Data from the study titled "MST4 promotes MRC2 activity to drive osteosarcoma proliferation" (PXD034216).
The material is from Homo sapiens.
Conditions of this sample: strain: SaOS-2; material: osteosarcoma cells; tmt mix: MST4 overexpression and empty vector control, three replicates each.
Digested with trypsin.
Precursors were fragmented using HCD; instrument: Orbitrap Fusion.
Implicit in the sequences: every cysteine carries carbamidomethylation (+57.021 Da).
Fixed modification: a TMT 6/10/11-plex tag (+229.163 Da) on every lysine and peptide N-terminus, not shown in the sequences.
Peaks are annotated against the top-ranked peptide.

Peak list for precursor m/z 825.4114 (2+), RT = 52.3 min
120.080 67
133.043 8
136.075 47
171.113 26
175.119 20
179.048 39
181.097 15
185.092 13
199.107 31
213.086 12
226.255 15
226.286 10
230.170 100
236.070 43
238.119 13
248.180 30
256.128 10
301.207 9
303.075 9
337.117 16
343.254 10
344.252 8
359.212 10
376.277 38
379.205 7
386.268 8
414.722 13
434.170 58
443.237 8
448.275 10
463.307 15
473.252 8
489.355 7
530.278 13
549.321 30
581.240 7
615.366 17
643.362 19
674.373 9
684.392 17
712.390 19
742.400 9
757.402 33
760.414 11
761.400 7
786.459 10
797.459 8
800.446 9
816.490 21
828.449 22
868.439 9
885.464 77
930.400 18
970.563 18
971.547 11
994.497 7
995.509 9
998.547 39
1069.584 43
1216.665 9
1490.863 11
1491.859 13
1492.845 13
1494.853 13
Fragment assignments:
179.05 → y1
236.07 → y2
337.12 → y3
434.17 → y4
581.24 → y5
359.21 → b1
473.25 → b2
530.28 → b3
643.36 → b4
757.40 → b5
828.45 → b6
885.46 → b7
998.55 → b8
1069.58 → b9
1216.67 → b10
868.44 → b7-NH3
615.37 → a4
800.45 → a6
238.12 → internal PTG-H2O
256.13 → internal PTG
120.08 → imm F
133.04 → imm C(cam)
230.17 → tag ion
Peptide call: ENGLNAGLAFPTGC
Certainty: confident, 99%
Formula: C68[13C]4H113N18[15N]O23S
Monoisotopic mass: 1648.8082 Da
Explained intensity: 52%
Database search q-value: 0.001
Protein match: Methionine aminopeptidase 2 (METAP2, P50579)
Position in protein: 210-223
Protein's organism: Homo sapiens
Neutral mass: 1648.808 Da